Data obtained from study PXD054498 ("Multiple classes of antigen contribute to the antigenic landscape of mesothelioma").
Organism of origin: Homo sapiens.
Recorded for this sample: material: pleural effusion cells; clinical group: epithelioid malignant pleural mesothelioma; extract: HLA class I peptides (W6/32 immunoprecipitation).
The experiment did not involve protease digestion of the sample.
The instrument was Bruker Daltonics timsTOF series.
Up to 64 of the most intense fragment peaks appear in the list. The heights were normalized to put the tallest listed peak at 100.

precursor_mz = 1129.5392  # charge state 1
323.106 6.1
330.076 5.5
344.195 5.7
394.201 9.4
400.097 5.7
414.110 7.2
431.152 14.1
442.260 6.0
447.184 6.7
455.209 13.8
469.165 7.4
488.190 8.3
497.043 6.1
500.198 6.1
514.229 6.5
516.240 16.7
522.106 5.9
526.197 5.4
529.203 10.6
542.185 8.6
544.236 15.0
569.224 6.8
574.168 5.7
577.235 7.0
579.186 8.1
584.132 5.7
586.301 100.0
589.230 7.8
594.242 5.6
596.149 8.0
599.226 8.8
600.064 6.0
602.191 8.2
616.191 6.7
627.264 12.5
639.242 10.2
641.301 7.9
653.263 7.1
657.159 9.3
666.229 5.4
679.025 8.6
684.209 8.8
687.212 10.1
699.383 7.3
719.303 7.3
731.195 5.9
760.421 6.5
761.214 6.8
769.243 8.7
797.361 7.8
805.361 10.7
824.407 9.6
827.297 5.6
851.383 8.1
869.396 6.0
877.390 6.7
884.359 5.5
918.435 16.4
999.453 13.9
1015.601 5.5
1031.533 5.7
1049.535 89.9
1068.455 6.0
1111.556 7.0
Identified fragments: y5 586.30; a4 516.24; b4 544.24; b3 431.15; int EDIP 455.21; b7-H2O 851.38; y6 699.38; b7 869.40
Peptide matches:
1. WEDIPVEEL: very high, 99%
Elemental formula: C52H76N10O18
Precursor error: -1.8 ppm
Share of listed intensity explained: 26%
Backbone bonds with an ion: 3 of 8
From protein: Leukemia inhibitory factor receptor (LIFR, P42702)
Residues whose order the peaks leave open: W1-D3, P5-E7, E8-L9